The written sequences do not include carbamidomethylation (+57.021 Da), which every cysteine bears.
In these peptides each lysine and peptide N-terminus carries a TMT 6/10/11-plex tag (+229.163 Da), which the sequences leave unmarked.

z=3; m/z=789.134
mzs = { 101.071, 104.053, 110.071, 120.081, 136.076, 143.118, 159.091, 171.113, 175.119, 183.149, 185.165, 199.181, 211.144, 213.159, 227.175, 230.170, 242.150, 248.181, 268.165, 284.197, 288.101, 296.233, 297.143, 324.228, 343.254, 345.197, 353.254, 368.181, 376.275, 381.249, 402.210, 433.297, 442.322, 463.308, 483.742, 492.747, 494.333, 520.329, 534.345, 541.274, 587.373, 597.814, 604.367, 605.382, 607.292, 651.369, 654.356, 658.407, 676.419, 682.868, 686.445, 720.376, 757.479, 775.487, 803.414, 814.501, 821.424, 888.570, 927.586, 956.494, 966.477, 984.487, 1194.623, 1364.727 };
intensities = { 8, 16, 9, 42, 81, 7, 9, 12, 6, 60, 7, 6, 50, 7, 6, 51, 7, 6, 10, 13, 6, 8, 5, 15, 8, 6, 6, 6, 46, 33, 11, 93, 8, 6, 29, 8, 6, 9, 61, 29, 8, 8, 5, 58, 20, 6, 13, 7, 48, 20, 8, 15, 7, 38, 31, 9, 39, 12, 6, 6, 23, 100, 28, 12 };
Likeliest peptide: DFDLTYPLIGLIVAATGK (firm, 99%)
PTMs: only the fixed ones; Calculated monoisotopic mass: 2364.3710 Da; Matched intensity: 80%; Bonds covered: 14 of 17; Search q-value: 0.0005; Protein match: NADH-ubiquinone oxidoreductase chain 5 (ND5, E9K8M6); Residues: 212-229; Neutral mass: 2364.380 Da
Peak labels: 120.081 Imm-F, 136.076 Imm-Y, 143.118 internal IG-CO, 171.113 internal IG, 183.149 internal PL-CO, 185.165 internal IV-CO, 199.181 internal LI-CO, 211.144 internal PL, 213.159 internal IV, 227.175 internal LI, 230.170 cleaved tag, 242.150 internal VAA, 284.197 internal LIG, 324.228 internal PLI, 345.197 b1, 376.275 y1, 381.249 internal PLIG, 433.297 y2, 494.333 internal PLIGL, 534.345 y3, 587.373 y4-H2O, 605.382 y4, 607.292 b3, 658.407 y5-H2O, 676.419 y5, 720.376 b4, 757.479 y6-H2O, 775.487 y6, 803.414 b5-H2O, 814.501 y14-H2O^2, 821.424 b5, 888.570 y7, 956.494 a6, 966.477 b6-H2O, 984.487 b6, 1194.623 b8, 1364.727 b10

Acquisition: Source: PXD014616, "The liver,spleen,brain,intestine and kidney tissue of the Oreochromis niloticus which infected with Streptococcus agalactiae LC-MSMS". Species of origin: Oreochromis niloticus niloticus. Experimental condition: fraction: 10. Proteolysis: trypsin. The instrument in this experiment was Q Exactive; ions were fragmented by HCD.